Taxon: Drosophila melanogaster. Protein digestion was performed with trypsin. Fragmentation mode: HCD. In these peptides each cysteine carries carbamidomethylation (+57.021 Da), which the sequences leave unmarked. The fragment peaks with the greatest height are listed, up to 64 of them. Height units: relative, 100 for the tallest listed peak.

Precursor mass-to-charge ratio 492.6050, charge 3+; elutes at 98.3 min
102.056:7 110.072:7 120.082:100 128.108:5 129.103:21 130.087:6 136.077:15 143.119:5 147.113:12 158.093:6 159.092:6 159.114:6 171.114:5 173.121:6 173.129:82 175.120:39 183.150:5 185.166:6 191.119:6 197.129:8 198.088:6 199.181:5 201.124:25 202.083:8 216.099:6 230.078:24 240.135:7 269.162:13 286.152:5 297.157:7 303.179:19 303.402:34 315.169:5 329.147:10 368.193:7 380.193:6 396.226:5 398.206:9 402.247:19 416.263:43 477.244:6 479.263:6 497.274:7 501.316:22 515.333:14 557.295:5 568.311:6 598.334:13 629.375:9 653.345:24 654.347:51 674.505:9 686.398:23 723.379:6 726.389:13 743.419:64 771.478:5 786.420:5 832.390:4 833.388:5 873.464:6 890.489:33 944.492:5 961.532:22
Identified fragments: y1 175.120 | y2 303.179 | y3 416.263 | y4 515.333 | y5 629.375 | y6 686.398 | y7 743.419 | y8 890.489 | y9 961.532 | b2 201.124 | b4 315.169 | y1-NH3 158.093 | y2-NH3 286.152 | y7-NH3 726.389 | y8-NH3 873.464 | y9-NH3 944.492 | b3-H2O 240.135 | b4-H2O 297.157 | b5-H2O 398.206 | b6-H2O 497.274 | b7-H2O 568.311 | a2 173.129 | internal LG-CO 143.119 | internal LG 171.114 | internal GGT-H2O 198.088 | internal GGT 216.099 | imm. F 120.082
Interpretation: SLGGTVAFGGNVIQR
Estimated confidence: near certain
Alternative assignments: none
Modifications: none; Formula: C64H106N20O20; Mass error: +2.7 ppm; Share of listed intensity explained: 58%; Cleavages seen: 11 of 14; Source protein: aldehyde dehydrogenase (NAD(+)) (Aldh7A1, Q8SXQ1); Location: 389-403; Species: Drosophila melanogaster; Stretches of unproven order: S1-L2, T5-V6